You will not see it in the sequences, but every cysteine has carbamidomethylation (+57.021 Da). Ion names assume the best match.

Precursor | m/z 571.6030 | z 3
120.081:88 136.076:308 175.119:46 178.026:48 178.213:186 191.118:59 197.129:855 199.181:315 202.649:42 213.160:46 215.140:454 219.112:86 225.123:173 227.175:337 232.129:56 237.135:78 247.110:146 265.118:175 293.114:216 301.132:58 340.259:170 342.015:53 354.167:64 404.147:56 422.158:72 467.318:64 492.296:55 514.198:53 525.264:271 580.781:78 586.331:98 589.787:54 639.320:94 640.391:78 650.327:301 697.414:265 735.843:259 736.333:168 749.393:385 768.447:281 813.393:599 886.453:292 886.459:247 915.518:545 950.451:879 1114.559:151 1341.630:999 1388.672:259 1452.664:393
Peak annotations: y1 (175.119), y5 (650.327), y6 (813.393), y7 (950.451), y8++ (525.264), y9++ (589.787), y10 (1341.630), y11++ (735.843), y5-CH4SO (586.331), y6-CH4SO (749.393), y7-CH4SO (886.453), y9-CH4SO (1114.559), y9-H2O++ (580.781), y11-H2O (1452.664), b2-H2O (225.123), b3-H2O (354.167), a2 (215.140), VH internal (237.135), YT-H2O internal (247.110), YT internal (265.118), EY internal (293.114), HY internal (301.132), EYE-H2O internal (404.147), EYE internal (422.158), imm Y (136.076)
Call: ELEYEVHYTNM[+15.9949]IR
Confidence: high
Mods: oxidation on M11
Molecular formula: C75H113N19O25S
Mass error: -0.2 ppm
Share of listed intensity explained: 60%
Bond coverage: 8 of 12
From protein: Sortilin-related receptor (LOC113495973, A0A7E5VR08)
Location: 2001-2013
Taxon: Trichoplusia ni
Precursor neutral mass: 1711.787 Da

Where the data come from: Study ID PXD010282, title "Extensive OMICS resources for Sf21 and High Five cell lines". The study covers Spodoptera frugiperda and Trichoplusia ni. Sample conditions: strain: High Five; material: cells; extract: tryptic peptides, high pH reversed-phase prefractionated; method: MaxQuant Andromeda peak list, HCD FTMS. Digestion was done with trypsin. Multiply charged fragments may be listed at their singly charged m/z, since the data were charge-deconvoluted.